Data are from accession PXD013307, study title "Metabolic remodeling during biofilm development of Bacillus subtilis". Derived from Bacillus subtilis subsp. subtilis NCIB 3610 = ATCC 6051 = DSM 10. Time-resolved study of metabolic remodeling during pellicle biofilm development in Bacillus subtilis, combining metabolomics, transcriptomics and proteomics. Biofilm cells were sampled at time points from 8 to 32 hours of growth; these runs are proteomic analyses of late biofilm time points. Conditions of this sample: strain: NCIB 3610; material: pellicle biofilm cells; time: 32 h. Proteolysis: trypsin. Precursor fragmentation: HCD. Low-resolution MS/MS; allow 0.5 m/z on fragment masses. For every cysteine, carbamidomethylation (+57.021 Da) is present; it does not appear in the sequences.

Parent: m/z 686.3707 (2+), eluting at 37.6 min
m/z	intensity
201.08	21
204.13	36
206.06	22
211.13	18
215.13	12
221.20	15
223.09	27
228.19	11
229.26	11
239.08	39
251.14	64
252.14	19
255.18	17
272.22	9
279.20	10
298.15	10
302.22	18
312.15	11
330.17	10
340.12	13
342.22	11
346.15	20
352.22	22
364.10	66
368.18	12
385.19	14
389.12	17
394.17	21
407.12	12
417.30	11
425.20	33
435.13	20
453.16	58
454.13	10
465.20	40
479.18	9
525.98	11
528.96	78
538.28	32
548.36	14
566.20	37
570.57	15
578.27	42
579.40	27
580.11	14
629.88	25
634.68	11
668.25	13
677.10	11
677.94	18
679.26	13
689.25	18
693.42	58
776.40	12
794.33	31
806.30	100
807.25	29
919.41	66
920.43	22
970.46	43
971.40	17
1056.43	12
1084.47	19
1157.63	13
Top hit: LTTHILDLTCGK
Chance of being right: 99%
Molecular formula: C59H102N16O19S
Precursor error: +3.0 ppm
Intensity explained: 55%
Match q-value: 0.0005
From protein: 5-hydroxyisourate hydrolase (pucM, O32142)
Observed mass: 1370.727 Da
Order not shown by the fragments: G11-K12
Assigned peaks:
201.08	21	n/a
204.13	36	y2
206.06	22	n/a
211.13	18	n/a
215.13	12	b2
221.20	15	n/a
223.09	27	n/a
228.19	11	n/a
229.26	11	n/a
239.08	39	n/a
251.14	64	n/a
252.14	19	n/a
255.18	17	n/a
272.22	9	n/a
279.20	10	n/a
298.15	10	b3-H2O
302.22	18	n/a
312.15	11	n/a
330.17	10	n/a
340.12	13	n/a
342.22	11	n/a
346.15	20	y3-H2O
352.22	22	n/a
364.10	66	y3
368.18	12	n/a
385.19	14	n/a
389.12	17	n/a
394.17	21	n/a
407.12	12	n/a
417.30	11	n/a
425.20	33	a4
435.13	20	b4-H2O
453.16	58	b4
454.13	10	b4 13C
465.20	40	y4
479.18	9	n/a
525.98	11	n/a
528.96	78	y9^2
538.28	32	a5
548.36	14	n/a
566.20	37	b5
570.57	15	n/a
578.27	42	y5
579.40	27	n/a
580.11	14	n/a
629.88	25	y11^2
634.68	11	n/a
668.25	13	n/a
677.10	11	n/a
677.94	18	n/a
679.26	13	b6
689.25	18	n/a
693.42	58	y6
776.40	12	b7-H2O
794.33	31	b7
806.30	100	y7
807.25	29	y7 13C
919.41	66	y8
920.43	22	y8 13C
970.46	43	n/a
971.40	17	n/a
1056.43	12	y9
1084.47	19	n/a
1157.63	13	y10